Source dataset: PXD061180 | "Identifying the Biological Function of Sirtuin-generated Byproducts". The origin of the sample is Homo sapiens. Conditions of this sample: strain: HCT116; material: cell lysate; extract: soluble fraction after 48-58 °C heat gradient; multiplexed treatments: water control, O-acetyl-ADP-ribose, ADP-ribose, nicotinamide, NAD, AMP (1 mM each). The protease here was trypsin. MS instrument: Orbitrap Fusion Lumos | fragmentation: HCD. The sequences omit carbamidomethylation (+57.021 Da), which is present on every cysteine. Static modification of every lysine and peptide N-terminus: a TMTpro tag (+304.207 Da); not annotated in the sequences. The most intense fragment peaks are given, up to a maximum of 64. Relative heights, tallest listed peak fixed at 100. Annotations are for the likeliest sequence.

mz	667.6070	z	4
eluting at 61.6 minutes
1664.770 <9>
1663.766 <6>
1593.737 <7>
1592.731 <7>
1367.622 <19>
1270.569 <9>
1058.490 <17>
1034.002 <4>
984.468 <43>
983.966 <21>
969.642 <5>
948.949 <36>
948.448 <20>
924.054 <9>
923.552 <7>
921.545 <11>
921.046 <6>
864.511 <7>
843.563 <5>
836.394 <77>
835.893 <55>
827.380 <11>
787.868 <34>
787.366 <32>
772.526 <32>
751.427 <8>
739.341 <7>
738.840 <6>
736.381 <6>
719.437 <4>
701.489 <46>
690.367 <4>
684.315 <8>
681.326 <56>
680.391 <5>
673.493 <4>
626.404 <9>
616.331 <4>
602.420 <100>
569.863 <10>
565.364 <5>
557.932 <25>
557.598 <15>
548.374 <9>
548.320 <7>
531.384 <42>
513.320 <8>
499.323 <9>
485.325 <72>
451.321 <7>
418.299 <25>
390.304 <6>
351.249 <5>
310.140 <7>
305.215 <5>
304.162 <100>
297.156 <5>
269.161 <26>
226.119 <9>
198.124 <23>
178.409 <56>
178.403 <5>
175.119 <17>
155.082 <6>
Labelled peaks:
  155.08 internal AT[Dehydrated]
  175.12 y1
  226.12 internal AAT[Dehydrated]
  297.16 internal AAT[Dehydrated]A
  304.16 y2
  305.22 cleaved tag
  310.14 internal PPD
  390.30 a1
  418.30 b1
  531.38 b2
  557.60 y14^3
  557.93 y14^3 M+1
  602.42 b3
  673.49 a4
  681.33 y11^2
  701.49 b4
  738.84 y12^2
  739.34 y12^2 M+1
  772.53 b5
  787.37 y13^2
  787.87 y13^2 M+1
  827.38 y14-NH3^2
  835.89 y14^2
  836.39 y14^2 M+1
  843.56 b6
  948.45 y17^2
  948.95 y17^2 M+1
  983.97 y18^2
  984.47 y18^2 M+1
Proposed sequence: LLAVAAT[Dehydrated]APPDAPNREEVFDER
Confidence: 85%
Other candidates: something unlisted, probability 15%
PTMs: dehydration on T7 | Molecular formula: C112[13C]7H188N30[15N]2O37 | Precursor mass error: +0.0 ppm | Share of listed intensity explained: 67% | Backbone bonds with an ion: 12 of 21 | Species: Homo sapiens | Neutral mass: 2666.399 Da